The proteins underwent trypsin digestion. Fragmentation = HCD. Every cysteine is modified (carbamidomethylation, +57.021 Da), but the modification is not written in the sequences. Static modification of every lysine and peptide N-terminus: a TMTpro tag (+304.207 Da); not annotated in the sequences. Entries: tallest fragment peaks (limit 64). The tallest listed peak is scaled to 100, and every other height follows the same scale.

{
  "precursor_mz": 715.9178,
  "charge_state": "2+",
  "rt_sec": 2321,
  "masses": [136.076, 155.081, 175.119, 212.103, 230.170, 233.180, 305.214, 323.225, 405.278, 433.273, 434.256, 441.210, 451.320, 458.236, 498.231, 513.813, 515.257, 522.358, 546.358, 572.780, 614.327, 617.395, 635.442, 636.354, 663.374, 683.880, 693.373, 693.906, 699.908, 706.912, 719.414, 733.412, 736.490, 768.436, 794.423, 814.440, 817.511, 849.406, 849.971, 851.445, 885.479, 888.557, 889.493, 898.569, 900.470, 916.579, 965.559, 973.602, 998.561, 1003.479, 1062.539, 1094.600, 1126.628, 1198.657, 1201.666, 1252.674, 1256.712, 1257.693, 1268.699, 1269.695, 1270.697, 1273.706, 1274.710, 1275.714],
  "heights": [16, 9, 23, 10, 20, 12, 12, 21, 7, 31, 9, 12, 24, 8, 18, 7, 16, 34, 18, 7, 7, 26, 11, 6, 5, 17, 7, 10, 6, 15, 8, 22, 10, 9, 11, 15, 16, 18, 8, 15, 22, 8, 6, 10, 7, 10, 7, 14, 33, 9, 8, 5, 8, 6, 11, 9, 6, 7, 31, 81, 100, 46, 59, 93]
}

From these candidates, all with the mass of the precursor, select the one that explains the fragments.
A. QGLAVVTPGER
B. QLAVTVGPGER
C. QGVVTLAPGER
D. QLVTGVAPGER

QLAVTVGPGER, candidate B. b and y ions matched: 6 for A, 14 for B, 6 for C and 8 for D.

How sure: 99%
Ions assigned:
m/z 175.119: y1
m/z 458.236: y4
m/z 515.257: y5
m/z 614.327: y6
m/z 814.440: y8
m/z 885.479: y9
m/z 998.561: y10
m/z 433.273: b1
m/z 546.358: b2
m/z 617.395: b3
m/z 817.511: b5
m/z 916.579: b6
m/z 973.602: b7
m/z 1256.712: b10
m/z 441.210: y4-NH3
m/z 498.231: y5-NH3
m/z 898.569: b6-H2O
m/z 405.278: a1
m/z 706.912: precursor-H2O++
m/z 212.103: int GPG
m/z 305.214: intact tag